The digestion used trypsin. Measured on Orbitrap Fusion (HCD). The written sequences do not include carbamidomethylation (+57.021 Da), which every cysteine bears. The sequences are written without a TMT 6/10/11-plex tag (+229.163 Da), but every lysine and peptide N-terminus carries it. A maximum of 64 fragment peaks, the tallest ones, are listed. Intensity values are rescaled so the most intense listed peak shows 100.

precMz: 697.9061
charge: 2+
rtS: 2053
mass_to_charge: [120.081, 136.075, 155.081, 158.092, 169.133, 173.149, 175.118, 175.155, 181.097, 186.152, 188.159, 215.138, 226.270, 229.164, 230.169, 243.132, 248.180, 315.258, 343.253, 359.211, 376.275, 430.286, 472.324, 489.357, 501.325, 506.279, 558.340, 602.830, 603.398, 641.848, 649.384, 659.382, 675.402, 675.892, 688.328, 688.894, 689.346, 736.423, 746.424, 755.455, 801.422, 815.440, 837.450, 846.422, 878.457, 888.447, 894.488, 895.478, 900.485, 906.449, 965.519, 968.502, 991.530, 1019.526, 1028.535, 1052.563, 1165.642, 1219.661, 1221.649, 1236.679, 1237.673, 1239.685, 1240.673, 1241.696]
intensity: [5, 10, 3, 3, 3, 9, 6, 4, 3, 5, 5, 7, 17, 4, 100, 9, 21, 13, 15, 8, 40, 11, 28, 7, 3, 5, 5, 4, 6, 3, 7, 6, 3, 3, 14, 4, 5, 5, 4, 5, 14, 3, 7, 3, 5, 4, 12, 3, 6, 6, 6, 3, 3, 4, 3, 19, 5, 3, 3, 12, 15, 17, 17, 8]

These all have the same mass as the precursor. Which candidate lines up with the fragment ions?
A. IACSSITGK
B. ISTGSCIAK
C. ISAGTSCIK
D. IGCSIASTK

C
Matched b and y ions by option: 4 for A, 6 for B, 15 for C and 4 for D.

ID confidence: 99%
Ion assignments:
mz,ion
376.275,y1
489.357,y2
649.384,y3
736.423,y4
894.488,y6
965.519,y7
1052.563,y8
343.253,b1
430.286,b2
501.325,b3
558.340,b4
659.382,b5
746.424,b6
906.449,b7
1019.526,b8
472.324,y2-17
888.447,b7-18
315.258,a1
878.457,a7
688.894,p-18(2+)
230.169,whole tag